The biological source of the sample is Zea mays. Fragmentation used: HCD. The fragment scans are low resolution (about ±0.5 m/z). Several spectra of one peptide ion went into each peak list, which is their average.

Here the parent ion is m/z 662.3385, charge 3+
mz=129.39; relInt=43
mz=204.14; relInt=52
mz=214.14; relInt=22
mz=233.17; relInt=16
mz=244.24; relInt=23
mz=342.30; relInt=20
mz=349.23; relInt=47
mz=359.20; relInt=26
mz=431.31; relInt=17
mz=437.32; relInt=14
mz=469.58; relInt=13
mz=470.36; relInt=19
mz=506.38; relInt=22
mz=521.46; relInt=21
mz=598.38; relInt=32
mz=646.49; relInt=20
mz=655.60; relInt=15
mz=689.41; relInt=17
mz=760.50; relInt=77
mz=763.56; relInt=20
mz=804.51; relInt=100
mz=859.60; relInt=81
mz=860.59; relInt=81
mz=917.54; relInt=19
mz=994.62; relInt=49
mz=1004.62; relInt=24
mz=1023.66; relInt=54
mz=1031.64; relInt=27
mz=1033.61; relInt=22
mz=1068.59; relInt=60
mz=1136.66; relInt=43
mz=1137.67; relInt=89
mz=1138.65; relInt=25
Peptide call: LTVHM[+15.9949]LGGEGGLETEQIGK (strong)
Molecular formula: C84H141N23O30S
Calculated mass: 1983.9935 Da
Residues the ladder does not order: L1-M5, L6-E9, E13-I17, G18-K19
Interpreted peaks: y2 (204.14), b10++ (506.38), b5 (598.38), y7 (804.51), y8 (917.54), y10 (1031.64), b11 (1068.59)